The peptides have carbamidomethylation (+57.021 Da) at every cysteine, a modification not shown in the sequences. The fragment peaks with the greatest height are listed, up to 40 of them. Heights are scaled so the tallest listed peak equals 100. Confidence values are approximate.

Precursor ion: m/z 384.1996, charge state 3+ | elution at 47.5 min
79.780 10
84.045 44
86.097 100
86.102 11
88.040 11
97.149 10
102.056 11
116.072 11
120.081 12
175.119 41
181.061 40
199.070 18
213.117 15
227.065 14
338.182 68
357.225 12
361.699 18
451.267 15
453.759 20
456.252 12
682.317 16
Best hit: EDALRDIYR (confidence 99%)
Chemical formula: C49H79N15O17; Calculated monoisotopic mass: 1149.5778 Da; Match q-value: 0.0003; Measured neutral mass: 1149.577 Da; Order not fixed by the main ion series: E1-D2, A3-L4, R5-D6
Annotation: y_1 at 175.119, y_2 at 338.182, y_3 at 451.267, y_5^2 at 361.699, y_7^2 at 453.759, b_2-H2O at 227.065, b_6-H2O at 682.317, a_1 at 102.056, E-H2O immonium at 84.045, L/I immonium at 86.097, D immonium at 88.040

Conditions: The sample originates from Microbacterium sp. Proteolytic enzyme: trypsin. The data come from Q Exactive HF.